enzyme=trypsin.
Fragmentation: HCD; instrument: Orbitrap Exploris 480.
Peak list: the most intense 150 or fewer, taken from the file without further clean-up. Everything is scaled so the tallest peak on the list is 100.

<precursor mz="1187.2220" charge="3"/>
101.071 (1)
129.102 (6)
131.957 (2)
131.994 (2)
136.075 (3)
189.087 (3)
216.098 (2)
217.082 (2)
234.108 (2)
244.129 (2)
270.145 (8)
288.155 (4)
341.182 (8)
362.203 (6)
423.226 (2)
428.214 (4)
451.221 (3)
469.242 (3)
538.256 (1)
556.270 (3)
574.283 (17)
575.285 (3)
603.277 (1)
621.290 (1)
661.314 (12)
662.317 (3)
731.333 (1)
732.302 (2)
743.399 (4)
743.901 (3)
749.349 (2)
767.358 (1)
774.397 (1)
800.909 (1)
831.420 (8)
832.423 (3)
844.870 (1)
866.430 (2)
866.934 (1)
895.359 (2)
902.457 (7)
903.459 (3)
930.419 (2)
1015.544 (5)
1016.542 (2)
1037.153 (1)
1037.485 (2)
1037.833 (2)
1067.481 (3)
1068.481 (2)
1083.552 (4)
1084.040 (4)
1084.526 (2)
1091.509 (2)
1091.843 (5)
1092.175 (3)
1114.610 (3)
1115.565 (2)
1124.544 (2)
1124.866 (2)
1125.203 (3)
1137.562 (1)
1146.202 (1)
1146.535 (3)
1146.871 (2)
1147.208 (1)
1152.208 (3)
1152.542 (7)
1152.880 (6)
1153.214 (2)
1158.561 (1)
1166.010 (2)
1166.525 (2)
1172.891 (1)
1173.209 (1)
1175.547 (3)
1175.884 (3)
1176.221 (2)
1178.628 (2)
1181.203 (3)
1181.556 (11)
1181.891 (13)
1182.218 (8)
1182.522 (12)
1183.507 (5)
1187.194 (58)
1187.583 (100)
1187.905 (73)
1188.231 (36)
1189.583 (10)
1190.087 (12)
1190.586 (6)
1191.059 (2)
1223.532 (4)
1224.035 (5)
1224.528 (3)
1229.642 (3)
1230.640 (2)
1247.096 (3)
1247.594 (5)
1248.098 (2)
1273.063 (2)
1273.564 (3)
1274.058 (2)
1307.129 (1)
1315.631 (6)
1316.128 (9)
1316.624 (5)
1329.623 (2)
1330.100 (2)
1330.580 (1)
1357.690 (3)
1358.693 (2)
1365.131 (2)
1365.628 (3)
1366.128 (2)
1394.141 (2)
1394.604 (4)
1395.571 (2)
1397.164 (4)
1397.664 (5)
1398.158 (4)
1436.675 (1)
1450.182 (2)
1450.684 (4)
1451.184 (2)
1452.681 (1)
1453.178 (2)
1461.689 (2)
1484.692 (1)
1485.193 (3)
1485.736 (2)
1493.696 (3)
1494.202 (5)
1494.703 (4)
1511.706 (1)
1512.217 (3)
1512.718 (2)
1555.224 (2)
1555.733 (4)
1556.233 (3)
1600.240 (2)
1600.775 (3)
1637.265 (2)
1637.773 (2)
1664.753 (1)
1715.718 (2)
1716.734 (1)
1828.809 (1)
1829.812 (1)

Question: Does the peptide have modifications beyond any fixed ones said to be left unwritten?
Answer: Modifications to report: none.

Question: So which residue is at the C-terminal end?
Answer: Serine (S)

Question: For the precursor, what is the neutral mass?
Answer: Computed: 3558.644 Da. Method: (m/z − 1.00728) × 3.

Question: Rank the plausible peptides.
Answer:
#1 TSVYSTQYHDPDTGYIMDKQDVLAGLSPDKQS (very strong)

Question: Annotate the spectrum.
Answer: imm Q 101.071; imm Y 136.075; b2 189.087; y2-H2O 216.098; y2-NH3 217.082; y2 234.108; internal-DK 244.129; b3-H2O 270.145; b3 288.155; internal-PDK 341.182; y3 362.203; a4 423.226; internal-SPDK 428.214; b4 451.221; internal-PDKQ 469.242; b5 538.256; y5-H2O 556.270; y5 574.283; y5 M+1 575.285; b6-H2O 621.290; y6 661.314; y6 M+1 662.317; y14 2+ 743.399; y14 2+ M+1 743.901; b7-H2O 749.349; b7 767.358; y7 774.397; y15 2+ 800.909; y8 831.420; y8 M+1 832.423; y16 2+ 866.430; y16 2+ M+1 866.934; y9 902.457; y9 M+1 903.459; b8 930.419; y10 1015.544; y10 M+1 1016.542; b9 1067.481; b9 M+1 1068.481; y20 2+ 1083.552; y29 3+ 1091.509; y29 3+ M+1 1091.843; y29 3+ M+2 1092.175; y11 1114.610; b20 2+ 1166.010; prec-NH3 3+ 1181.556; prec-NH3 3+ M+1 1181.891; prec-NH3 3+ M+2 1182.218; b10 1182.522; y22 2+ 1189.583; y22 2+ M+1 1190.087; y22 2+ M+2 1190.586; b21 2+ 1223.532; b21 2+ M+1 1224.035; b21 2+ M+2 1224.528; y12 1229.642; y12 M+1 1230.640; y23 2+ 1247.096; y23 2+ M+1 1247.594; y23 2+ M+2 1248.098; b22 2+ 1273.063; b22 2+ M+1 1273.564; b22 2+ M+2 1274.058; y24 2+ 1315.631; y24 2+ M+1 1316.128; y24 2+ M+2 1316.624; b23 2+ 1329.623; y13 1357.690; y13 M+1 1358.693; b24 2+ 1365.131; b24 2+ M+1 1365.628; b24 2+ M+2 1366.128; b12 1394.604; y25 2+ 1397.164; y25 2+ M+1 1397.664; y25 2+ M+2 1398.158; b26 2+ 1450.182; b26 2+ M+1 1450.684; b26 2+ M+2 1451.184; y26-NH3 2+ 1452.681; y26-NH3 2+ M+1 1453.178; b27-H2O 2+ 1484.692; b27-H2O 2+ M+1 1485.193; b27 2+ 1493.696; b27 2+ M+1 1494.202; b27 2+ M+2 1494.703; y27 2+ 1511.706; y27 2+ M+1 1512.217; y27 2+ M+2 1512.718; y28 2+ 1555.224; y28 2+ M+1 1555.733; y28 2+ M+2 1556.233; b15 1715.718; b15 M+1 1716.734; b16 1828.809; b16 M+1 1829.812